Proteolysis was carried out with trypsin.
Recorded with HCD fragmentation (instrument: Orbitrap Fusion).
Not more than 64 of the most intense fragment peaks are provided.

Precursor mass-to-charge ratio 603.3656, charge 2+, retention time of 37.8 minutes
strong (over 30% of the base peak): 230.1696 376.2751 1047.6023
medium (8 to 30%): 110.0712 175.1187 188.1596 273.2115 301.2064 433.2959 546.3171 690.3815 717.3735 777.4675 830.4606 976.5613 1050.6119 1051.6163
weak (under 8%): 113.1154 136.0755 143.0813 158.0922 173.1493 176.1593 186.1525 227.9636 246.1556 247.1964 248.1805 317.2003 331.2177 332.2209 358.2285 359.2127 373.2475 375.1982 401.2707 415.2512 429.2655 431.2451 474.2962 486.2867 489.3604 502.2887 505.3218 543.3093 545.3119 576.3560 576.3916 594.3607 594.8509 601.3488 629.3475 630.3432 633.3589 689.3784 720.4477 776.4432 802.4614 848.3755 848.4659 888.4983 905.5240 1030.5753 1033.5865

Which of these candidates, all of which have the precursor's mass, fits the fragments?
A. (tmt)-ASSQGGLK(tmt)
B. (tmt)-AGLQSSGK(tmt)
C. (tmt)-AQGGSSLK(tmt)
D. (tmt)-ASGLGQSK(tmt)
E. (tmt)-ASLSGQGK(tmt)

(tmt)-AQGGSSLK(tmt), candidate C. Ion types: b and y; matched: 6 for A, 6 for B, 14 for C, 4 for D and 5 for E.

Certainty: firm, 99%
Fragment matches: whole tag (230.1696), a1 (273.2115), b1 (301.2064), y4^2 (332.2209), y1 (376.2751), a2 (401.2707), b2 (429.2655), b3 (486.2867), y2 (489.3604), b4 (543.3093), y3 (576.3916), precursor-H2O^2 (594.3607), precursor-NH3^2 (594.8509), b5 (630.3432), a6 (689.3784), b6 (717.3735), y5 (720.4477), y6 (777.4675), a7 (802.4614), b7 (830.4606), y7-NH3 (888.4983), y7 (905.5240)